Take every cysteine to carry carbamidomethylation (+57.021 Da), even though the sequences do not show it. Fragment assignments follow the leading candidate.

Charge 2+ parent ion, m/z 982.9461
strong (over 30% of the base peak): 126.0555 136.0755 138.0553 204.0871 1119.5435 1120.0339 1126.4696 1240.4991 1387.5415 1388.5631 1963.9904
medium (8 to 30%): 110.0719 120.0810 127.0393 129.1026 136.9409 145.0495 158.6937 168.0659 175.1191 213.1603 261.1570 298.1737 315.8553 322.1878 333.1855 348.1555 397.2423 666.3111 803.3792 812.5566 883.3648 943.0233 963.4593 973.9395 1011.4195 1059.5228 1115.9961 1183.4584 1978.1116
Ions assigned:
ion	m/z
y1 +R	175.1191
y2 +F	322.1878
y5 +ENT	666.3111
y7 +GC	883.3648
y8 +Q	1011.4195
y9 +D	1126.4696
y10 +G	1183.4584
y11 +G	1240.4991
b2 +VL	213.1603
b4-H2O	397.2423
parent-H2O(2+)	973.9395
imm F	120.0810
imm Y	136.0755
Top hit: VLTTYFGGDQGCENTFR
Certainty: 0.99
PTMs: only the fixed ones
Molecular formula: C85H125N23O29S
Monoisotopic mass: 1963.8734 Da
Bonds covered: 9 of 16
Protein: DNA-(apurinic or apyrimidinic site) endonuclease (Tb08.26E13.110, Q57X31)
Protein positions: 205-221
Order not shown by the fragments: V1-L2, T3-F6, G11-C12, E13-T15

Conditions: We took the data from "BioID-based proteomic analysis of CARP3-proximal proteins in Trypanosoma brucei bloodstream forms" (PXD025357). The sample material stems from Trypanosoma brucei. Conditions of this sample: material: cells; time: bloodstream form. The peptides come from proteins digested with trypsin. The experiment used Q Exactive as its mass spectrometer. Fragments with a clear isotope pattern were recalculated as singly charged ions.